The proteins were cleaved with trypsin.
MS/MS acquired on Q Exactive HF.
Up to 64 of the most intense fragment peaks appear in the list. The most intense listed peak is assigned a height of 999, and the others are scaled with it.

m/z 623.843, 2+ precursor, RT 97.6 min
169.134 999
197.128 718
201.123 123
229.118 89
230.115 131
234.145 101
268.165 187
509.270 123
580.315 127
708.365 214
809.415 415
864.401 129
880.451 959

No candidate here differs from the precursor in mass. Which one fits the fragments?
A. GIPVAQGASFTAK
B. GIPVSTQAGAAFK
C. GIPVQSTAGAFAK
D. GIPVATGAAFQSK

D: GIPVATGAAFQSK. A count of matched b and y ions gives 3 for A, 2 for B, 2 for C and 6 for D.

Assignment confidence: almost certain, 99%
Peak identities: 169.134 int(PV-CO) | 197.128 int(PV) | 230.115 int(ATG) | 234.145 y2 | 268.165 b3 | 509.270 y4 | 708.365 y7 | 809.415 y8 | 880.451 y9